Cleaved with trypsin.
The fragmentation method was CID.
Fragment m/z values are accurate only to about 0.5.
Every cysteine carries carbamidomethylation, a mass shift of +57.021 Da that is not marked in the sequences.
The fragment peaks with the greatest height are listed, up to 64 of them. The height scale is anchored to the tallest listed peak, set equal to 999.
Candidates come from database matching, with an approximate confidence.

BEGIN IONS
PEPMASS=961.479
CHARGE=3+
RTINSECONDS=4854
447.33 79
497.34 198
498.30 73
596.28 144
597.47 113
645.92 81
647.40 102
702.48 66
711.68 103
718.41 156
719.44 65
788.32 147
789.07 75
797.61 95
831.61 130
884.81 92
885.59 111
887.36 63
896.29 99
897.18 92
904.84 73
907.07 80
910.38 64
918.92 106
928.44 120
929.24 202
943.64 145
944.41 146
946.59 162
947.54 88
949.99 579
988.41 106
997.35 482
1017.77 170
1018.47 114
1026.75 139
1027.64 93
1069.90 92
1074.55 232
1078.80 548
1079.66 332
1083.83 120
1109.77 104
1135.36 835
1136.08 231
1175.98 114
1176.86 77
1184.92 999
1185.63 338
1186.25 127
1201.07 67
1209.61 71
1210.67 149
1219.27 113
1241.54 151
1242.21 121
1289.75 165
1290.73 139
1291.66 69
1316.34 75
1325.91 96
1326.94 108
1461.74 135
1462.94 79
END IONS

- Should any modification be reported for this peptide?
  No, none to report.

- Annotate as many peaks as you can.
  * 447.33 = y5+
* 497.34 = b5-H2O+
* 596.28 = b6-H2O+
* 647.40 = y7+
* 711.68 = b13++
* 718.41 = y8+
* 719.44 = y8+ iso1
* 788.32 = y16++ or b15-H2O++
* 797.61 = b15++
* 831.61 = y9+
* 884.81 = y18++ or y26+++
* 904.84 = b17++
* 928.44 = y19++
* 946.59 = y10+
* 947.54 = y10+ iso1
* 997.35 = y20++
* 1026.75 = b19++
* 1074.55 = y11+
* 1078.80 = y21++
* 1109.77 = b21-H2O++
* 1135.36 = y22++
* 1184.92 = y23++
* 1185.63 = y12-NH3+
* 1209.61 = b23-H2O++
* 1241.54 = y24++
* 1289.75 = y13+
* 1290.73 = y13+ iso1
* 1316.34 = b26-H2O++
* 1326.94 = y26++
* 1461.74 = y15+
* 1462.94 = y15+ iso1

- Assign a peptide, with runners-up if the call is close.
  ETGNIVIYHSGHLGDSQQDIASLGGVSK
Estimated probability: 99%

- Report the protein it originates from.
  Metallo-beta-lactamase superfamily protein (NWMN_2512, A0A0H3KAL6), residues 47 to 74.

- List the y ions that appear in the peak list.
  y5, y7, y8, y9, y10, y11, y13, y15, y19, y20, y21, y22, y23, y24 and y26.

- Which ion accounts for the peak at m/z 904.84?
  At m/z 904.84 the ion is b17++, which denotes the first 17 residues (ETGNIVIYHSGHLGDSQ), charge 2+.

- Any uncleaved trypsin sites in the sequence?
  Zero.